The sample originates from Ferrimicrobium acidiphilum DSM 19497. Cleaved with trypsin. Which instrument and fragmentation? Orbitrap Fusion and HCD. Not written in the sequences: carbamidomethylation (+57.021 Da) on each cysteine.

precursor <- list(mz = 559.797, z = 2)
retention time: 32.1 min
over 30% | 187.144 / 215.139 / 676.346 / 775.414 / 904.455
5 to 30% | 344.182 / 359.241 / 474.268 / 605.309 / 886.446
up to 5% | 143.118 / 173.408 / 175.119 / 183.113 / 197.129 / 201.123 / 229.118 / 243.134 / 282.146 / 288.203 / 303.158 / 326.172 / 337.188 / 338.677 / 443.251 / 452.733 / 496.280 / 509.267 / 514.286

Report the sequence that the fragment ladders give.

From precursor m/z 559.797 and charge 2+, the neutral mass comes to 1117.579 Da.

In the y series, reading runs from the C-terminus and begins at water plus a proton (19.018):
y1 175.119: +156.101 = R
y2 288.203: +113.084 = L/I
y3 359.241: +71.038 = A
y4 474.268: +115.027 = D
y5 605.309: +131.041 = M
y6 676.346: +71.037 = A
y7 775.414: +99.068 = V
y8 904.455: +129.041 = E
The last y ion falls 214.13 short of MH+, which corresponds to a mass that would fit L/I + T

b ladder (N-terminus first), start = proton (1.007):
b2 215.139: +214.132 = a mass that would fit L/I + T
b3 344.182: +129.043 = E
b4 443.251: +99.069 = V
b5 514.286: +71.035 = A

These singly charged ions give only part of the sequence: (214.132 Da)EVAMDALR. L is written for L/I.

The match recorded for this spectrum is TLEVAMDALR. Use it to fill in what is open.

Gap 214.132 -> TL (214.132)
Its calculated mass is 1117.580 Da, and the precursor gives 1117.579.

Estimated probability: 0.99
Matched peaks: 904.455 [y8] | 187.144 [a2] | 676.346 [y6] | 775.414 [y7] | 215.139 [b2] | 344.182 [b3] | 605.309 [y5] | 474.268 [y4] | 359.241 [y3] | 886.446 [y8-H2O] | 443.251 [b4] | 243.134 [internal-LE] | 201.123 [internal-EV-CO] | 175.119 [y1] | 229.118 [internal-EV] | 338.677 [y6++] | 326.172 [b3-H2O] | 288.203 [y2] | 496.280 [b5-H2O] | 514.286 [b5] | 303.158 [y5++] | 452.733 [y8++] | 197.129 [b2-H2O]